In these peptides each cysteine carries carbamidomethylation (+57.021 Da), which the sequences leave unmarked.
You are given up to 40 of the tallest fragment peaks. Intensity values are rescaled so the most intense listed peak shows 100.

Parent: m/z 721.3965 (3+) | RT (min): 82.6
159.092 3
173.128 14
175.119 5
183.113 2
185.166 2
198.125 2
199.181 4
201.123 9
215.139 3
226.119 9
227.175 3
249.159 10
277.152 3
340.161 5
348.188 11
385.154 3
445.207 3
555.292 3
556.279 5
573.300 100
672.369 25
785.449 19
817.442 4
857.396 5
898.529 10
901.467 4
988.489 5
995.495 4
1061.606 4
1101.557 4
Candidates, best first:
1. SITCLWGGLLYIIVPQNSK	strong, 90%
Formula: C100H160N24O27S
Monoisotopic mass: 2161.1605 Da
Error: +3.3 ppm
Intensity explained: 91%
Protein match: TRPM8 channel-associated factor 1 (TCAF1, Q9Y4C2)
Taxon: Homo sapiens
Measured neutral mass: 2161.168 Da
What each peak is: y5 = 573.300; y6 = 672.369; y7 = 785.449; a2 = 173.128; y3 = 348.188; y8 = 898.529; internal LY-CO = 249.159; b2 = 201.123; internal PQ = 226.119; internal PQN = 340.161; b9 = 988.489; y5-NH3 = 556.279; b8-H2O = 857.396; b10 = 1101.557; y9 = 1061.606; internal LL-CO = 199.181; internal LL = 227.175; y5-H2O = 555.292; internal IT = 215.139; immonium W = 159.092; internal LY = 277.152; b2-H2O = 183.113; internal PQ-CO = 198.125

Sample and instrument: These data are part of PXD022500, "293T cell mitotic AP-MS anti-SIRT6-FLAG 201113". Sample source (organism): Homo sapiens. The sample: strain: HEK293T; material: cells; treatment: paclitaxel (mitotic arrest); time: mitosis; medium: DMEM with 10% fetal bovine serum; extract: anti-FLAG immunoprecipitation, in-gel digest. Proteolysis was carried out with trypsin. MS instrument: Q Exactive HF | fragmentation: HCD.